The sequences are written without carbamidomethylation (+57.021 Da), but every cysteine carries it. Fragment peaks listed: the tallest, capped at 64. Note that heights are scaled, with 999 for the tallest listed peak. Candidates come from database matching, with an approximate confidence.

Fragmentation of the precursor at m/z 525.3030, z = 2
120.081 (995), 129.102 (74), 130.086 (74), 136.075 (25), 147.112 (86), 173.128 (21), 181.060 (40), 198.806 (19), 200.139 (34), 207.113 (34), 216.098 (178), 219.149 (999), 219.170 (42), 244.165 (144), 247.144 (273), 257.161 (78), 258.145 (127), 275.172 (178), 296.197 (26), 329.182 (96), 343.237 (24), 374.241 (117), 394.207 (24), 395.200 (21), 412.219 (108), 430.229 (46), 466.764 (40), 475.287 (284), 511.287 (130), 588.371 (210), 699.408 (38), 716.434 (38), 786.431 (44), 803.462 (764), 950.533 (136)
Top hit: VFSQITVQK - 0.99
Modifications: none
Mass error: -0.2 ppm
Share of listed intensity explained: 88%
Bond coverage: 8 of 8
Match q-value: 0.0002
Measured neutral mass: 1048.591 Da
Stretches of unproven order: none
Matched peaks: 147.112 is y1 | 275.172 is y2 | 374.241 is y3 | 475.287 is y4 | 588.371 is y5 | 716.434 is y6 | 803.462 is y7 | 950.533 is y8 | 247.144 is b2 | 129.102 is y1-H2O | 130.086 is y1-NH3 | 257.161 is y2-H2O | 258.145 is y2-NH3 | 699.408 is y6-NH3 | 786.431 is y7-NH3 | 466.764 is y8-H2O 2+ | 219.149 is a2 | 216.098 is internal-SQ | 329.182 is internal-SQI | 430.229 is internal-SQIT | 120.081 is imm. F

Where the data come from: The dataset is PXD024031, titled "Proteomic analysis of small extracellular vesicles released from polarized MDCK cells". Derived from Canis lupus familiaris. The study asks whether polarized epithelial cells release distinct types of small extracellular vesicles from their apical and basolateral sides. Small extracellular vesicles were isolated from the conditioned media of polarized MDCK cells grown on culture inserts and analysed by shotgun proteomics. Experimental condition: strain: MDCK; material: small extracellular vesicles (100,000 g pellet) from conditioned medium; medium: culture medium without fetal bovine serum. The protein sample was treated with trypsin for digestion. Acquired on Q Exactive.